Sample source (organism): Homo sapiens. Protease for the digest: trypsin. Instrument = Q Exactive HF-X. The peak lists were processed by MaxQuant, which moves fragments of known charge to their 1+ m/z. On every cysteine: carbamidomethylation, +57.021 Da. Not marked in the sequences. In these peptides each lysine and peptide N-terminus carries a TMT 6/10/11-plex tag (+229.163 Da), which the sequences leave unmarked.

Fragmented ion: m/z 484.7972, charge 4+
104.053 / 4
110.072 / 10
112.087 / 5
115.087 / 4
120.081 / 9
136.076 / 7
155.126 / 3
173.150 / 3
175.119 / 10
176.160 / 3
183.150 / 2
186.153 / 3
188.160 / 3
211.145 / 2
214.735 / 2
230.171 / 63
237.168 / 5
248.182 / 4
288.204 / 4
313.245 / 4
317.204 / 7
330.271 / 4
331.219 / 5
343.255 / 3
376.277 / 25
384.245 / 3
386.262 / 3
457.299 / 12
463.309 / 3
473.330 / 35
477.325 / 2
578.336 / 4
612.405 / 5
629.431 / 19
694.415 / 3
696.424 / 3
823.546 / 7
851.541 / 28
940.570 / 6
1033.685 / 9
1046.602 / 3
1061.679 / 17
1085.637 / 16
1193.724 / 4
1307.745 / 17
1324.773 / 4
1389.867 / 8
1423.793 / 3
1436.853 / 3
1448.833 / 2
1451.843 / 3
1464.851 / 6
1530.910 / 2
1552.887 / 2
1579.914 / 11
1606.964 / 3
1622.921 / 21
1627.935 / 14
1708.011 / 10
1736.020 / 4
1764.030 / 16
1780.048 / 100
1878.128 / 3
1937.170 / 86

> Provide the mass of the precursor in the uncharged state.
Neutral mass: 1935.160 Da; formula: (m/z − 1.00728) × 4.

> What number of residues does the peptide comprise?
10 residues long.

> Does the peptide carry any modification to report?
Nope.

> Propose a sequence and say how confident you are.
TYKPLMDRPK
ID confidence: 0.99

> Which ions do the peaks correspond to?
104.053 -> imm M, 112.087 -> imm R-NH3, 136.076 -> imm Y, 230.171 -> whole tag, 237.168 -> y2^2+, 331.219 -> b1, 376.277 -> y1, 473.330 -> y2, 612.405 -> y3-NH3, 629.431 -> y3, 823.546 -> a3, 851.541 -> b3, 1033.685 -> a5, 1061.679 -> b5, 1085.637 -> y7, 1307.745 -> b7